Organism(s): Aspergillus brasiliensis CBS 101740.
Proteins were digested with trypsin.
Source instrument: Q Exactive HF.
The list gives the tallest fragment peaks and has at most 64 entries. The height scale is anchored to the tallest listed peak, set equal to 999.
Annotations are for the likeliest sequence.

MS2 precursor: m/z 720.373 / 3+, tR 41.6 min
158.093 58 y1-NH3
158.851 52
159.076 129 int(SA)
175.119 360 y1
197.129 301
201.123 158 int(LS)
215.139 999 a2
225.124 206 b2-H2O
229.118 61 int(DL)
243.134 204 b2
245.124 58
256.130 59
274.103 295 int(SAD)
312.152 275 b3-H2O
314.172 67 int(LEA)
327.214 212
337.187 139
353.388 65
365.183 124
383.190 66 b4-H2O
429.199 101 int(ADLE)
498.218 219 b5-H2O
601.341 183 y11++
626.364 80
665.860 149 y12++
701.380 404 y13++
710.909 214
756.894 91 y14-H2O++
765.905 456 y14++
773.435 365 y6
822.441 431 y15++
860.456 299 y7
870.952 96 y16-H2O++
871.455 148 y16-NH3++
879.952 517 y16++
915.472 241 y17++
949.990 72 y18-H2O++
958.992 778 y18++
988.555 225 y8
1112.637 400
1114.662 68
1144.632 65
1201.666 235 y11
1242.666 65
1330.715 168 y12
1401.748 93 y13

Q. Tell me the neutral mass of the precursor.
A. 2158.097 Da, i.e. (m/z − 1.00728) × 3.

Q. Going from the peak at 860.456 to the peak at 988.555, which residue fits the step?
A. The step is 128.099; lysine (K) has residue mass 128.095 and matches it.

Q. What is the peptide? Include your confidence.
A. ELSADLEAEGGVKSPEMLKR, almost certain

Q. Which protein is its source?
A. Nephrocystin 3-like N-terminal domain-containing protein (ASPBRDRAFT_162737, A0A1L9U5M6), residues 988 to 1007.